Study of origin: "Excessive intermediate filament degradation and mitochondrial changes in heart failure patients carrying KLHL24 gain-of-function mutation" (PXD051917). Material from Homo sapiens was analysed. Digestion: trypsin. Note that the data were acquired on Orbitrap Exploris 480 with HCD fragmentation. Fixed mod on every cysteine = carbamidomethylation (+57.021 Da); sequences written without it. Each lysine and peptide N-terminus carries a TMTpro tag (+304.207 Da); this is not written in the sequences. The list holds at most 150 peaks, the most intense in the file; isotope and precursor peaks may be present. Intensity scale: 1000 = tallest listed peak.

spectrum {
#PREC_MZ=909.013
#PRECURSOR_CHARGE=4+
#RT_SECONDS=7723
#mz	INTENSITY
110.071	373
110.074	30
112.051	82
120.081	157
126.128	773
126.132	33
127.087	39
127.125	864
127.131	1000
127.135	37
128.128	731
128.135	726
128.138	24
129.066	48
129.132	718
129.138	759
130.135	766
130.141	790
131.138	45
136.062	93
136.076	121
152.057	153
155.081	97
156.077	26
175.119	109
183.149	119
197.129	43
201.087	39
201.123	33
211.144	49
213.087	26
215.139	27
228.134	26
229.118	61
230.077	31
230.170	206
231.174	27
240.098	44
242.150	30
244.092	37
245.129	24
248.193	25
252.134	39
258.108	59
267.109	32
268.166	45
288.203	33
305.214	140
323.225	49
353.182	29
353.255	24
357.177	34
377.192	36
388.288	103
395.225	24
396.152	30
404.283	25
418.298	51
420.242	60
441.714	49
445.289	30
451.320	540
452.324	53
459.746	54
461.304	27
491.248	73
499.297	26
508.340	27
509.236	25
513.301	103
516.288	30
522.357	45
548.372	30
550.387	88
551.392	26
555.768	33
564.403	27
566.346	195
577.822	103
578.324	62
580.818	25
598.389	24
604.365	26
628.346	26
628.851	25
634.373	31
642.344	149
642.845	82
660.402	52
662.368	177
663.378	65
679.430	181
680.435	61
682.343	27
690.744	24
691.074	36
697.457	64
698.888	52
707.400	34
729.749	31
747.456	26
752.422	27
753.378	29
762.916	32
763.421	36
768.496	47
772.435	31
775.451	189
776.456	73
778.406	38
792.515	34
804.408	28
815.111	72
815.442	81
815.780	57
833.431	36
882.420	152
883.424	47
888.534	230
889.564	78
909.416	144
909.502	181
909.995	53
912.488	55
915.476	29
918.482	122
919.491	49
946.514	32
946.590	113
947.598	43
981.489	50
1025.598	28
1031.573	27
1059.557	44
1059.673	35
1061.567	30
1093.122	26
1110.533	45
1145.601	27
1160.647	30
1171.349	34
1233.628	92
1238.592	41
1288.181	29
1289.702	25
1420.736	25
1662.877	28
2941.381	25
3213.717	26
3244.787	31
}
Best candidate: DIEIIHEELQLKDEEMIGPIIDK 99%
Explained intensity: 72%
Cleavages seen: 19 of 22
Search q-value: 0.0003
Neutral mass: 3632.023 Da
Stretches of unproven order: I2-E3, L11-K12
Explained peaks:
mz,ion
110.071,imm H
126.128,reporter ion
126.132,reporter ion
127.087,internal GP-CO
127.125,reporter ion
127.131,reporter ion
127.135,reporter ion
128.128,reporter ion
128.135,reporter ion
128.138,reporter ion
129.132,reporter ion
129.138,reporter ion
130.135,reporter ion
130.141,reporter ion
131.138,reporter ion
155.081,internal GP
183.149,internal PI-CO
201.123,internal ID-CO
211.144,internal PI
229.118,internal ID
242.150,internal LQ
267.109,internal HE
268.166,internal IGP
305.214,tag ion
396.152,internal HEE
420.242,b1
445.289,y5²⁺
451.320,y1
452.324,y1 M+1
509.236,internal IHEE
513.301,b6²⁺
566.346,y2
577.822,b7²⁺
578.324,b7²⁺ M+1
634.373,a3
642.344,b8²⁺
642.845,b8²⁺ M+1
662.368,b3
679.430,y3
680.435,y3 M+1
690.744,b12³⁺
691.074,b12³⁺ M+1
698.888,b9²⁺
747.456,a4
762.916,b10²⁺
763.421,b10²⁺ M+1
775.451,b4
776.456,b4 M+1
792.515,y4
815.111,b15³⁺
815.442,b15³⁺ M+1
815.780,b15³⁺ M+2
888.534,b5
889.564,y5
946.590,y6
947.598,y6 M+1
1025.598,b6
1059.673,y7
1061.567,b22³⁺
1093.122,b13²⁺